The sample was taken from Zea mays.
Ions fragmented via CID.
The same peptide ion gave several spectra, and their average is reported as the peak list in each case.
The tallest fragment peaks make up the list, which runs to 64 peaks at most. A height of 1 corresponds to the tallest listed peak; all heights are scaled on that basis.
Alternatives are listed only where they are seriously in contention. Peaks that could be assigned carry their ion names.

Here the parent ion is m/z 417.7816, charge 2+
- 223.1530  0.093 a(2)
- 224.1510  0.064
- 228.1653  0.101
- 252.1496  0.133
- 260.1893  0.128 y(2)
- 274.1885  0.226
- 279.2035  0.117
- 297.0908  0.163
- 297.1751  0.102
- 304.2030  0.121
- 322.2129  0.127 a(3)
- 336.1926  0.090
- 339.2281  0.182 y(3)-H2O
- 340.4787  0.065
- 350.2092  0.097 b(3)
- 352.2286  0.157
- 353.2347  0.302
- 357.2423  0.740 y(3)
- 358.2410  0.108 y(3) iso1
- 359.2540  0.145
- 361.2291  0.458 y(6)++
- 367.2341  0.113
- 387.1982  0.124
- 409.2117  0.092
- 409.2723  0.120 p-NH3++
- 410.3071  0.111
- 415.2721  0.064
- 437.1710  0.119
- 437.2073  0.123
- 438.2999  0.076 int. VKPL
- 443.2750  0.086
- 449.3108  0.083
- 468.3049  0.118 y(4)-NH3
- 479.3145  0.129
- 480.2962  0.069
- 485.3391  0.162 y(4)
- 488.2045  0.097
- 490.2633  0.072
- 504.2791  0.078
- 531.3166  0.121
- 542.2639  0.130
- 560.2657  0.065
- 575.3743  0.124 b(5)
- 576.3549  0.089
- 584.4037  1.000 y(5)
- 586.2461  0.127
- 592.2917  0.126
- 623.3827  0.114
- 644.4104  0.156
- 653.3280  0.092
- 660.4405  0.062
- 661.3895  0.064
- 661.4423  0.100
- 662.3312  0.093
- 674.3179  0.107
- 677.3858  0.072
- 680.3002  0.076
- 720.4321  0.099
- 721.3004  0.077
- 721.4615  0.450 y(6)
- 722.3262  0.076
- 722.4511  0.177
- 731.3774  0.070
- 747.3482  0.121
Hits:
1. IHVKPLK: 0.98
Modified residues: none
Calculated monoisotopic mass: 833.5487 Da
Bond coverage: 5 of 6